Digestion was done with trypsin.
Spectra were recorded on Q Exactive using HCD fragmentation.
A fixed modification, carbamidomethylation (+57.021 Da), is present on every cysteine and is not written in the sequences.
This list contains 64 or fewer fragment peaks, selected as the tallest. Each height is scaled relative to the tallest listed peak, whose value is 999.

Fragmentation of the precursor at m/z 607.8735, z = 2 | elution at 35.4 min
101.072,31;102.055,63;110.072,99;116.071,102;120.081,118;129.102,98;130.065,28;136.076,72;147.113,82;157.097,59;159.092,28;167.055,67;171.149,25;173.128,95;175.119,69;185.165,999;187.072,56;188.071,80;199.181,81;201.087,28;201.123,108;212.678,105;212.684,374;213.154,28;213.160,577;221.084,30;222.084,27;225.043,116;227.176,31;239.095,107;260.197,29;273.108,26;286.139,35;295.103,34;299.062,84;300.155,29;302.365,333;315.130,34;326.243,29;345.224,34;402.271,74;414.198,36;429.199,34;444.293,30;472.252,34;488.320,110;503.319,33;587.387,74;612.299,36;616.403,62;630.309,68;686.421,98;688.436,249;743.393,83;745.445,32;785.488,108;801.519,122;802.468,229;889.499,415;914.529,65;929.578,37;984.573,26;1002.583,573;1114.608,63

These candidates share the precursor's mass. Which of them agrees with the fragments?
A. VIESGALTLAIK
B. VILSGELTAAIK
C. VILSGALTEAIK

(B)
Compare the matched b and y ions: 4 for A, 11 for B and 8 for C.

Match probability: 99%
Peaks accounted for: 147.113 = y1, 260.197 = y2, 402.271 = y4, 503.319 = y5, 616.403 = y6, 745.445 = y7, 802.468 = y8, 889.499 = y9, 1002.583 = y10, 213.160 = b2, 326.243 = b3, 129.102 = y1-H2O, 984.573 = y10-H2O, 185.165 = a2, 173.128 = int. LS-CO, 187.072 = int. GE, 199.181 = int. IL-CO, 201.123 = int. LS, 227.176 = int. IL, 300.155 = int. GEL, 102.055 = Imm-E